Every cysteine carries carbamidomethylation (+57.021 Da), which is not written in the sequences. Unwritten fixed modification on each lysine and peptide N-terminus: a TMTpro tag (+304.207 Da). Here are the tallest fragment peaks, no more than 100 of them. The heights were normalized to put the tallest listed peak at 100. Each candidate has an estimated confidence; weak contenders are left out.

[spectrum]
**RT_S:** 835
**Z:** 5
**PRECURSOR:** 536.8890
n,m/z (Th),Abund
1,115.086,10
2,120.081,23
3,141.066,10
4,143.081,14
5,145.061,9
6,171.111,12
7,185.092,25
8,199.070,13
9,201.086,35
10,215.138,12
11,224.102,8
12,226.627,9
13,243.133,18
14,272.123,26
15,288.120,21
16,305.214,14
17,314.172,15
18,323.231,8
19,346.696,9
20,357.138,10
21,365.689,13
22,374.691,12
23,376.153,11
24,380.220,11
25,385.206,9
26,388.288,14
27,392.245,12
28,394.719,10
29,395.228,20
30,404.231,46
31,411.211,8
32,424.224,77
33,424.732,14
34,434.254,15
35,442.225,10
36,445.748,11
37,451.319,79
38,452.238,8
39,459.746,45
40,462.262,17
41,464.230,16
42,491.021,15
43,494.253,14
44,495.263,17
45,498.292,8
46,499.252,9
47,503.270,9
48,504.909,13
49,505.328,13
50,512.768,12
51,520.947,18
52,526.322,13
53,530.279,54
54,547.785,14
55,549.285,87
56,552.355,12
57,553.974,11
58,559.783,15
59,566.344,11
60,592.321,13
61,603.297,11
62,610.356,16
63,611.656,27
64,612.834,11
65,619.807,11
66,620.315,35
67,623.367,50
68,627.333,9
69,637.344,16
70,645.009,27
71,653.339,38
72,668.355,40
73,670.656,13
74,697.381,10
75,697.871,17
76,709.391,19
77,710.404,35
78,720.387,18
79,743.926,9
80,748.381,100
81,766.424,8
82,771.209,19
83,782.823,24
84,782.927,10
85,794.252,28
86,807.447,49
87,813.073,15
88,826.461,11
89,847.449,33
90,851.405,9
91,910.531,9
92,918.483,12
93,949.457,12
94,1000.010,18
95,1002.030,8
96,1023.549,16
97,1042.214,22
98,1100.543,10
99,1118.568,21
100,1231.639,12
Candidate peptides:
- EDAQVAAEILEIADTPSGDK, very high
PTMs: only the fixed ones | Calculated mass: 2679.4100 Da | Precursor error: -0.5 ppm | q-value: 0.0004
Peaks accounted for: {"internal-AAE": 272.123, "internal-ADT": 288.120, "whole tag": 305.214, "internal-AEI": 314.172, "y4-H2O++": 346.696, "internal-PSGD": 357.138, "internal-AAEI": 385.206, "y5-H2O++": 395.228, "y5++": 404.231, "b1": 434.254, "y6-H2O++": 445.748, "y1": 451.319, "y7-H2O++": 503.270, "y8++": 547.785, "b2": 549.285, "y2": 566.344, "a3": 592.321, "b3": 620.315, "y3": 623.367, "y4": 710.404, "a4": 720.387, "b4": 748.381, "y5": 807.447, "b5": 847.449, "b6": 918.483, "b8-H2O": 1100.543, "b8": 1118.568, "b9": 1231.639}

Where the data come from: The biological material was derived from Homo sapiens. The sample: run type: fraction series; material: spinal cord tissue; extract: high-pH reversed-phase peptide fraction; fraction: 49. The enzyme used for digestion was trypsin. The measurements used Orbitrap Astral as the mass spectrometer and HCD for fragmentation.